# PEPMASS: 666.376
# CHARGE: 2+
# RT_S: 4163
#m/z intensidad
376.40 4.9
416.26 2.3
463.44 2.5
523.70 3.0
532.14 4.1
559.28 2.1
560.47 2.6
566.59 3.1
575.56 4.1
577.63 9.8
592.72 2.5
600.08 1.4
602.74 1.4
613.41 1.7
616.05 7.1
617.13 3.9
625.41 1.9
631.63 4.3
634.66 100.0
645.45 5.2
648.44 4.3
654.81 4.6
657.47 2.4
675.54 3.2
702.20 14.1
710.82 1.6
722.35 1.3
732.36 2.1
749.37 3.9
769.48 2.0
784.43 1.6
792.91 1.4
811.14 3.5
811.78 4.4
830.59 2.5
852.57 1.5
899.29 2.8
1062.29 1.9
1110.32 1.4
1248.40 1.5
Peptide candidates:
  [TMT6plex]-GEM[Oxidation]FVFK[TMT6plex] (0.90)
Molecular formula: C57[13C]8H100N10[15N]2O15S | Monoisotopic mass: 1330.7361 Da | Matched intensity: 5% | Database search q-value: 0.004 | Neutral mass: 1330.737 Da | Stretches of unproven order: G1-E2, F4-F6
Matched peaks:
376.40,y1
769.48,y4
416.26,b2
657.47,precursor-H2O^2+

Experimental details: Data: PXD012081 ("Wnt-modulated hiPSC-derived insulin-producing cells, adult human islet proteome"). Species: Homo sapiens. Sample conditions: run type: fraction series; material: hiPSC-derived pancreatic endocrine cells and adult pancreatic islets (mixed in TMT pool); extract: basic pH reversed-phase peptide fraction. Proteolysis: trypsin. Instrument = Orbitrap Fusion; fragmentation = CID. Expect fragment mass errors of up to 0.5 m/z.